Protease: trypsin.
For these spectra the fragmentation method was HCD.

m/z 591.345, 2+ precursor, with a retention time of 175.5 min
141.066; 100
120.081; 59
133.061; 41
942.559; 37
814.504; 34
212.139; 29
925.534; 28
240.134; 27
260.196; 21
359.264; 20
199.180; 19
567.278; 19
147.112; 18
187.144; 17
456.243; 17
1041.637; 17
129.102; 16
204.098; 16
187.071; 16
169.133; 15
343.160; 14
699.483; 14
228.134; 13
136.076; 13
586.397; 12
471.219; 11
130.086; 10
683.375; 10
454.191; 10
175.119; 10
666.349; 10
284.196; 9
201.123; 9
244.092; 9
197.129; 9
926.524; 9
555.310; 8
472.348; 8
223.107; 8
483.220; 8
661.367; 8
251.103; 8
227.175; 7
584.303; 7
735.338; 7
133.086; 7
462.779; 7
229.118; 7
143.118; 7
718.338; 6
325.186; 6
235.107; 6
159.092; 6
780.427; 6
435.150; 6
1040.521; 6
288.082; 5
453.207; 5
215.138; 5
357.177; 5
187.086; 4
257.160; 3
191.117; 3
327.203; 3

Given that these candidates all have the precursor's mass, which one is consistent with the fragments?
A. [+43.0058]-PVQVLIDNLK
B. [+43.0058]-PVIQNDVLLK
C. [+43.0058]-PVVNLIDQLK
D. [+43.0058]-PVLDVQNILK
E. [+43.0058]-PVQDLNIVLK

E - [+43.0058]-PVQDLNIVLK. Matching the b and y ions to the spectrum gives 7 for A, 7 for B, 6 for C, 6 for D and 12 for E.

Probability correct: 99%
Peak assignments: 141.066 is b1, 942.559 is y8, 814.504 is y7, 212.139 is a2, 925.534 is y8-NH3, 240.134 is b2, 260.196 is y2, 359.264 is y3, 147.112 is y1, 456.243 is internal VQDL, 1041.637 is y9, 129.102 is y1-H2O, 343.160 is internal VQD, 699.483 is y6, 228.134 is internal VQ, 586.397 is y5, 471.219 is internal QDLN, 130.086 is y1-NH3, 201.123 is internal DL-CO, 244.092 is internal QD, 472.348 is y4, 483.220 is b4, 462.779 is y8-H2O++, 229.118 is internal DL, 357.177 is internal QDL, 327.203 is internal NIV